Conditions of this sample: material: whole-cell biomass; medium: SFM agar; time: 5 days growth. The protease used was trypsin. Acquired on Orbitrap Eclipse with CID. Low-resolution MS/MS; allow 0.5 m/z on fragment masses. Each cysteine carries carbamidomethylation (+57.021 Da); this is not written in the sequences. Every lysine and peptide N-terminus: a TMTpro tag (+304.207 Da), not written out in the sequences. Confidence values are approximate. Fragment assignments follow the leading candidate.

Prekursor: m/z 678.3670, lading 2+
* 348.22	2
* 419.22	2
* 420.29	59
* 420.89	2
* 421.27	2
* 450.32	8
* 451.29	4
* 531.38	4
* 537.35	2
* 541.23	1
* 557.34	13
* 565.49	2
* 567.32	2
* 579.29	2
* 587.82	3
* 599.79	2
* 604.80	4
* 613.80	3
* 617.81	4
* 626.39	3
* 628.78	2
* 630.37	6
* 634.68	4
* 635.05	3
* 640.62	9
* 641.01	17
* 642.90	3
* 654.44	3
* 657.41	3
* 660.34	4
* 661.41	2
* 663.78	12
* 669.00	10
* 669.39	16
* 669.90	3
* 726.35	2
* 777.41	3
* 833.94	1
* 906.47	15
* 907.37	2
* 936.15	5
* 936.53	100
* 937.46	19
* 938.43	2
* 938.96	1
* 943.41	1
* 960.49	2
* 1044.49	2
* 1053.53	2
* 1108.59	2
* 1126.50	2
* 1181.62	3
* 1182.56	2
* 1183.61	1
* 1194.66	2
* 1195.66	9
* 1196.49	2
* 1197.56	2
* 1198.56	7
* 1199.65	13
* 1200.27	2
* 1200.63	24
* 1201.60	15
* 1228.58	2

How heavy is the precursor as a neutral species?
Mass (neutral) 1354.719 Da, computed as (m/z − 1.00728) × 2.

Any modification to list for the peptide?
No, nothing to report.

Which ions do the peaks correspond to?
450.32 y3 | 579.29 y4 | 936.53 y7 | 420.29 b1 | 630.37 b3 | 777.41 b4 | 906.47 b5 | 1053.53 b6 | 1181.62 b7 | 669.39 precursor-H2O(2+) | 907.37 b5 M+1 | 937.46 y7 M+1 | 1182.56 b7 M+1

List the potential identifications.
- DPLFEFQR (very high)

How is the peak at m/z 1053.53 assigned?
m/z 1053.53 corresponds to b6, i.e. the first 6 residues (DPLFEF), charge 1+.

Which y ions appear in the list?
y3, y4 and y7.